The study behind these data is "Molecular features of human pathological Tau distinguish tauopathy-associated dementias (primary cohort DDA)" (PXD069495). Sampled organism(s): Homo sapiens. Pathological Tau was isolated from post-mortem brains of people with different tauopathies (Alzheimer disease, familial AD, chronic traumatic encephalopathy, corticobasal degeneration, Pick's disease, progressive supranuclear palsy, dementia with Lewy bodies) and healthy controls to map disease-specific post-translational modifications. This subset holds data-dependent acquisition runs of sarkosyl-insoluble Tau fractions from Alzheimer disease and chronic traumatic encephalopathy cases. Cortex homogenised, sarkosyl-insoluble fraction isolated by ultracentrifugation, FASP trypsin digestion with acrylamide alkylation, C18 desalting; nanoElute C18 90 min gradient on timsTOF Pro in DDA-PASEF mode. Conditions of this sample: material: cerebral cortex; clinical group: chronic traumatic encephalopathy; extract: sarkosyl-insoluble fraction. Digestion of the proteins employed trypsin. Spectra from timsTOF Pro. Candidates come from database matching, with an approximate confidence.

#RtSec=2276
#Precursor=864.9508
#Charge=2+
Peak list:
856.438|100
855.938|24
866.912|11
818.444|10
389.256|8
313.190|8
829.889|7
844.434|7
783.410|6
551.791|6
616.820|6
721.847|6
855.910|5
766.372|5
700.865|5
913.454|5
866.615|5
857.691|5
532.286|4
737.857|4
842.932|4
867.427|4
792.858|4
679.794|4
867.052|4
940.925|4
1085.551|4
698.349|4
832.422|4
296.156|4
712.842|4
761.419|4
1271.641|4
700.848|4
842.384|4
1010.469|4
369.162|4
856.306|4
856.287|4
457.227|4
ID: QALQGEREGLEETLR - 90%
Mods: none
Chemical formula: C71H121N23O27
Mass error: +3.9 ppm
Intensity explained: 55%
Backbone bonds with an ion: 4 of 14
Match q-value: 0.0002
Protein match: Neurofilament light polypeptide (NEFL, P07196)
Residues: 158-172
Protein's organism: Homo sapiens
Fragment annotation:
prec-NH3(2+)	856.438
prec-H2O(2+)	855.938
y3	389.256
b3	313.190
b7	783.410
y9(2+)	551.791
b7-NH3	766.372
y9-NH3	1085.551
b3-NH3	296.156
b13-NH3(2+)	712.842
y11-NH3	1271.641